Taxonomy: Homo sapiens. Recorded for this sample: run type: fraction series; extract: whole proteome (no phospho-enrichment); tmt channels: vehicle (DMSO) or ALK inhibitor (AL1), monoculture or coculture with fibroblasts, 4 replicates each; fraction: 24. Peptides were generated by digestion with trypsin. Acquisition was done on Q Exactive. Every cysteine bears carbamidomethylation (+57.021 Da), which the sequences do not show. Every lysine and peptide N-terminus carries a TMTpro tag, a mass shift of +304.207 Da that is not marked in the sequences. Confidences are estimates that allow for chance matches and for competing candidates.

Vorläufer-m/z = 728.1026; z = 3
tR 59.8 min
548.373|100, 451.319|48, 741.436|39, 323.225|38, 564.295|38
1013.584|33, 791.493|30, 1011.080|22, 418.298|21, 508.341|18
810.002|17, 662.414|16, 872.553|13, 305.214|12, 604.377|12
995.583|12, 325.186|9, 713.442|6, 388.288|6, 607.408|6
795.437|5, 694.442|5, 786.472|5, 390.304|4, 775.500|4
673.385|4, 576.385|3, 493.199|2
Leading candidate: SGDARVALIGFPSVGK
Certainty: 0.90
Mods: only the fixed ones
Elemental formula: C86[13C]14H166N22[15N]4O27
Calculated mass: 2181.2767 Da
Precursor mass error: +4.3 ppm
Intensity explained: 35%
Bonds covered: 7 of 15
Taxon: Homo sapiens
Observed mass: 2181.286 Da
Annotation: [(451.319, "y1"), (564.295, "b3"), (791.493, "y5"), (508.341, "y2"), (810.002, "y13²⁺"), (305.214, "intact tag"), (995.583, "y7"), (607.408, "y3"), (694.442, "y4")]